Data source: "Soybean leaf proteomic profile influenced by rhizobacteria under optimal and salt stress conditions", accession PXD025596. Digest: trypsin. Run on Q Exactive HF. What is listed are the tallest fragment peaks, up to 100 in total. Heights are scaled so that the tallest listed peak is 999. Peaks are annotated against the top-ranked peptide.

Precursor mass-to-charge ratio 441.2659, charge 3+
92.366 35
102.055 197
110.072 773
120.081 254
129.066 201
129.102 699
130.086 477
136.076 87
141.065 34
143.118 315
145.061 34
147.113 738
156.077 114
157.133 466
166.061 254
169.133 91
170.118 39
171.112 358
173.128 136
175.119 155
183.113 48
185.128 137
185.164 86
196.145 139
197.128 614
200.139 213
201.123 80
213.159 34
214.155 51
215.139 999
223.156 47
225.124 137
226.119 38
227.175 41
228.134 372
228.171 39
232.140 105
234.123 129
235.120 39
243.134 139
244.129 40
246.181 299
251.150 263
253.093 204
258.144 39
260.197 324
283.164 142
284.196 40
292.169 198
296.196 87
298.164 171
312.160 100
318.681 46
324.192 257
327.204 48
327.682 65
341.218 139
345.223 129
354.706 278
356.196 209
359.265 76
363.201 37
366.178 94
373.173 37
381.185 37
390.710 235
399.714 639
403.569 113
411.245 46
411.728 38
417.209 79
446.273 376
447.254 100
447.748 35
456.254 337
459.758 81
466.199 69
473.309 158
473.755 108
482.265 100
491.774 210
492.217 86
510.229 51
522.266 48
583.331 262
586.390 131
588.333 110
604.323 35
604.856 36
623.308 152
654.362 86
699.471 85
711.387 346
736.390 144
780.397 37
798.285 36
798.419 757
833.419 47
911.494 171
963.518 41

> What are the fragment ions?
102.055 = E immonium, 110.072 = H immonium, 129.102 = y_1-18, 130.086 = y_1-17, 147.113 = y_1, 223.156 = a_2, 228.171 = y_2-18, 246.181 = y_2, 251.150 = b_2, 312.160 = b_5^2+, 327.204 = NIV internal, 341.218 = ILN internal, 359.265 = y_3, 366.178 = b_3, 373.173 = DKE internal, 381.185 = HDK internal, 403.569 = y_10^3+, 473.309 = y_4, 473.755 = b_8-17^2+, 482.265 = b_8^2+, 510.229 = HDKE internal, 586.390 = y_5, 588.333 = b_10^2+, 604.856 = y_10^2+, 623.308 = b_5, 699.471 = y_6, 736.390 = b_6, 963.518 = b_8

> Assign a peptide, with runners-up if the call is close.
IHDKEILNIVK (99%)